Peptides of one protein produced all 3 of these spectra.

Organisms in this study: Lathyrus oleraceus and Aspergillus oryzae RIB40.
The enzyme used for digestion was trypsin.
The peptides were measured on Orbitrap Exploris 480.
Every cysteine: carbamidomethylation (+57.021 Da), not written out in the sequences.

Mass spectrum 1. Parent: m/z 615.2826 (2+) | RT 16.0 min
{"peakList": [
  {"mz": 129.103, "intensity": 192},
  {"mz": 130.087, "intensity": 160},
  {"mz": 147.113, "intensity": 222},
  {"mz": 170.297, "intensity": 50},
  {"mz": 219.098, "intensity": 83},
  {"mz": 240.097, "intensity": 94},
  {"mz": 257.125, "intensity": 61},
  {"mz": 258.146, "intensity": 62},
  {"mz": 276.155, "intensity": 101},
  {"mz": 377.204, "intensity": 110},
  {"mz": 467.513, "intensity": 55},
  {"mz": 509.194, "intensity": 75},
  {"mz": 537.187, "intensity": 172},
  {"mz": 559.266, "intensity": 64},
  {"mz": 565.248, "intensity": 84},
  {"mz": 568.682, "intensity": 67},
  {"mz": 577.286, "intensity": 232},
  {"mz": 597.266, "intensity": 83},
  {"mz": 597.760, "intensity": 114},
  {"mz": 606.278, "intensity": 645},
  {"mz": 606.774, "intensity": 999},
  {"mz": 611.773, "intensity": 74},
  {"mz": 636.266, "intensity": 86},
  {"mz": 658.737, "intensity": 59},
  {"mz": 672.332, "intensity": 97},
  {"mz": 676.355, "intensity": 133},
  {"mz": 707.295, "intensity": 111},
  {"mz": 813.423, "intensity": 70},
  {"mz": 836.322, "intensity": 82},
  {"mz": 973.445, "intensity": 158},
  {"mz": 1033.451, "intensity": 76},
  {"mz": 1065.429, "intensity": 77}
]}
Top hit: QQCHVAETEK
Match probability: 99%
Assignments:
129.10: y1-H2O
130.09: y1-NH3
147.11: y1
240.10: b2-NH3
257.13: b2
258.15: y2-H2O
276.16: y2
377.20: y3
537.19: b4-NH3
559.27: y5-H2O
577.29: y5
606.28: precursor-H2O^2
606.77: precursor-NH3^2
636.27: b5-NH3
676.36: y6
707.30: b6-NH3
813.42: y7
973.45: y8

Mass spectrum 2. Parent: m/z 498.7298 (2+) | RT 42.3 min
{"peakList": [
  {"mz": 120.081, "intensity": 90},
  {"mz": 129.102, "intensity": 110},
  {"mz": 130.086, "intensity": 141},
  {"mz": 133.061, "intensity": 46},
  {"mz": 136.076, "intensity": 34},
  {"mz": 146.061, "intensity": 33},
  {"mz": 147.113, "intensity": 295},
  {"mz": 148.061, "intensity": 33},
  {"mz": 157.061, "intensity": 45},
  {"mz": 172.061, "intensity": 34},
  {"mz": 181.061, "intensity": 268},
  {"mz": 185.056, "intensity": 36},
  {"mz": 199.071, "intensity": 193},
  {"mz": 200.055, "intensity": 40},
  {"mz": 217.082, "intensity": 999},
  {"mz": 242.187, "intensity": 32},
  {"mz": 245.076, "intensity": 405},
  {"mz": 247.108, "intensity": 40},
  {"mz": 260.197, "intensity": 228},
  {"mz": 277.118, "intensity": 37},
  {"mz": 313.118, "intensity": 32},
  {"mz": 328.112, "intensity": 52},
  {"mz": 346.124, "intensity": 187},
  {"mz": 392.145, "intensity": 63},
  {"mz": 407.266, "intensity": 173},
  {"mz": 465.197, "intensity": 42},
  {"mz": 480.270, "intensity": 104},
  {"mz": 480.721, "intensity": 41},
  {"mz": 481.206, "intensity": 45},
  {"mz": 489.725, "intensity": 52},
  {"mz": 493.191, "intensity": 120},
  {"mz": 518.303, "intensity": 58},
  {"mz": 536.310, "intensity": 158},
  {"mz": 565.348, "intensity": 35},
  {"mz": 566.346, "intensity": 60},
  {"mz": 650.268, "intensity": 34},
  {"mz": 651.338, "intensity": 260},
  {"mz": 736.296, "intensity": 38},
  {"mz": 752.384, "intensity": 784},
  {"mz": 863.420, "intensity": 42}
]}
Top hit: DETDEFLK
Match probability: 99%
Assignments:
120.08: F immonium
129.10: y1-H2O
130.09: y1-NH3
147.11: y1
217.08: a2
242.19: y2-H2O
245.08: b2
260.20: y2
277.12: int. EF
328.11: b3-H2O
346.12: b3
392.15: int. DEF
407.27: y3
489.73: precursor-H2O^2
493.19: int. TDEF
518.30: y4-H2O
536.31: y4
651.34: y5
752.38: y6
863.42: y7-H2O

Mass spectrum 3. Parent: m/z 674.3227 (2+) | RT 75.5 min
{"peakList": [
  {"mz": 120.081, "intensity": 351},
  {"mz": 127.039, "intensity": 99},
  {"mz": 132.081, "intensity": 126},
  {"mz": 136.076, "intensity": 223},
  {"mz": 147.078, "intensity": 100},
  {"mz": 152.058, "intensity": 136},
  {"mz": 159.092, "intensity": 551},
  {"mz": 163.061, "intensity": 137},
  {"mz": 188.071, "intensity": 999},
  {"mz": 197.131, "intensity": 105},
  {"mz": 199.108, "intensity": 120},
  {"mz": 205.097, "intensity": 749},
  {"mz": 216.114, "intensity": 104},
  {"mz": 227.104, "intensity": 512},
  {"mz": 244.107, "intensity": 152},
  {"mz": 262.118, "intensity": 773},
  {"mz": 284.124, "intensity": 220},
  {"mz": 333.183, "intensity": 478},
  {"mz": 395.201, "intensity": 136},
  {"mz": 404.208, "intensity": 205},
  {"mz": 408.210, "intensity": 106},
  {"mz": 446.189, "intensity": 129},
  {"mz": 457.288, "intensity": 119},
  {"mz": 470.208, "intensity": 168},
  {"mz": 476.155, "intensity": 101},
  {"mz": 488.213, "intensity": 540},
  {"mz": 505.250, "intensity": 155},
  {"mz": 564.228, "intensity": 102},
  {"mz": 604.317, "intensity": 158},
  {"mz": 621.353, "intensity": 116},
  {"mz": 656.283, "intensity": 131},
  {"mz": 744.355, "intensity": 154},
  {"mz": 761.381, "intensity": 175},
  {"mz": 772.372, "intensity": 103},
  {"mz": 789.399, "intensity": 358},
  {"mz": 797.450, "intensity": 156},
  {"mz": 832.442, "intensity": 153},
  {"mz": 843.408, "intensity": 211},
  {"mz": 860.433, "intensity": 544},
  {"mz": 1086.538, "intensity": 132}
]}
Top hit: VPFIM[Oxidation]ANAPEGW
Match probability: 99%
Assignments:
120.08: F immonium
159.09: W immonium
197.13: b2
199.11: int. PE-CO
205.10: y1
227.10: int. PE
244.11: y2-H2O
262.12: y2
284.12: int. PEG
457.29: b4
470.21: y4-H2O
488.21: y4
505.25: int. PFIM[Oxidation]
604.32: b5
772.37: b7-NH3
789.40: b7
832.44: a8
843.41: b8-NH3
860.43: b8
1086.54: b10

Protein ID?
2,3-bisphosphoglycerate-independent phosphoglycerate mutase (AO090005001300, Q2UQD0, Aspergillus oryzae).

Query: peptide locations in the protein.
DETDEFLK (237-244), QQCHVAETEK (332-341), VPFIMANAPEGW (472-483).

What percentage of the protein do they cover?
30 of 520 residues; coverage 6%.